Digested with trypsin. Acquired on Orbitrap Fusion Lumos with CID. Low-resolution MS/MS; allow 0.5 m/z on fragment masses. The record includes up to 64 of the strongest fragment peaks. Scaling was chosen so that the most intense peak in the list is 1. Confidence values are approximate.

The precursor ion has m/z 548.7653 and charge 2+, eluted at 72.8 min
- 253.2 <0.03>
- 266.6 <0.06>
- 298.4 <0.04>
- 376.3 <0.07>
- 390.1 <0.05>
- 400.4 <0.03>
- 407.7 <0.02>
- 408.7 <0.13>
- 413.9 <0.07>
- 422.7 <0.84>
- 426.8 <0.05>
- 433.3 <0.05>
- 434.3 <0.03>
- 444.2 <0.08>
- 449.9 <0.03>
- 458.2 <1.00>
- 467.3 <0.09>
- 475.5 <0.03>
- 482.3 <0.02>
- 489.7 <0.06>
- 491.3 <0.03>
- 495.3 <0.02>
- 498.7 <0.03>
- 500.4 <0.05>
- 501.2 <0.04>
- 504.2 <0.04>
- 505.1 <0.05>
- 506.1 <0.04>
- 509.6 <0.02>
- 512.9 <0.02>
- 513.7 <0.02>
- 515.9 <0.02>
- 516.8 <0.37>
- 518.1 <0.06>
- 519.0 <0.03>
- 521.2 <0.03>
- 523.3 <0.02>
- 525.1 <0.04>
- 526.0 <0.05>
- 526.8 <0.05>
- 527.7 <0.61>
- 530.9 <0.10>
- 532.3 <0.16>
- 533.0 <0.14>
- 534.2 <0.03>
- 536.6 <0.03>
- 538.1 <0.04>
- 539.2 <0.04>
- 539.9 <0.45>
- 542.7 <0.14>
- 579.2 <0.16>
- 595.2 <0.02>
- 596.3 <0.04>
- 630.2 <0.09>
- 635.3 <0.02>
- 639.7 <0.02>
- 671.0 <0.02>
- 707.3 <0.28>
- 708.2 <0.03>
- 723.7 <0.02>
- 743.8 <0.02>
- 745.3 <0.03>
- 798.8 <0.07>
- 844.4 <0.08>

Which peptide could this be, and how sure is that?
(tmt)-GYEQHAY (strong, 90%)

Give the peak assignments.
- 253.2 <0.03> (y2)
- 266.6 <0.06> (?)
- 298.4 <0.04> (?)
- 376.3 <0.07> (?)
- 390.1 <0.05> (y3)
- 400.4 <0.03> (?)
- 407.7 <0.02> (?)
- 408.7 <0.13> (?)
- 413.9 <0.07> (?)
- 422.7 <0.84> (b5²⁺)
- 426.8 <0.05> (?)
- 433.3 <0.05> (?)
- 434.3 <0.03> (?)
- 444.2 <0.08> (?)
- 449.9 <0.03> (?)
- 458.2 <1.00> (b6²⁺)
- 467.3 <0.09> (?)
- 475.5 <0.03> (?)
- 482.3 <0.02> (?)
- 489.7 <0.06> (?)
- 491.3 <0.03> (?)
- 495.3 <0.02> (?)
- 498.7 <0.03> (?)
- 500.4 <0.05> (?)
- 501.2 <0.04> (?)
- 504.2 <0.04> (?)
- 505.1 <0.05> (?)
- 506.1 <0.04> (?)
- 509.6 <0.02> (?)
- 512.9 <0.02> (?)
- 513.7 <0.02> (?)
- 515.9 <0.02> (?)
- 516.8 <0.37> (?)
- 518.1 <0.06> (y4)
- 519.0 <0.03> (?)
- 521.2 <0.03> (?)
- 523.3 <0.02> (?)
- 525.1 <0.04> (?)
- 526.0 <0.05> (?)
- 526.8 <0.05> (?)
- 527.7 <0.61> (?)
- 530.9 <0.10> (?)
- 532.3 <0.16> (?)
- 533.0 <0.14> (?)
- 534.2 <0.03> (?)
- 536.6 <0.03> (?)
- 538.1 <0.04> (?)
- 539.2 <0.04> (?)
- 539.9 <0.45> (parent-H2O²⁺)
- 542.7 <0.14> (?)
- 579.2 <0.16> (b3)
- 595.2 <0.02> (?)
- 596.3 <0.04> (?)
- 630.2 <0.09> (y5-NH3)
- 635.3 <0.02> (?)
- 639.7 <0.02> (?)
- 671.0 <0.02> (?)
- 707.3 <0.28> (b4)
- 708.2 <0.03> (b4 M+1)
- 723.7 <0.02> (?)
- 743.8 <0.02> (?)
- 745.3 <0.03> (?)
- 798.8 <0.07> (?)
- 844.4 <0.08> (b5)

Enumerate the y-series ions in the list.
y2, y3 and y4.

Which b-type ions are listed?
b3, b4, b5 and b6.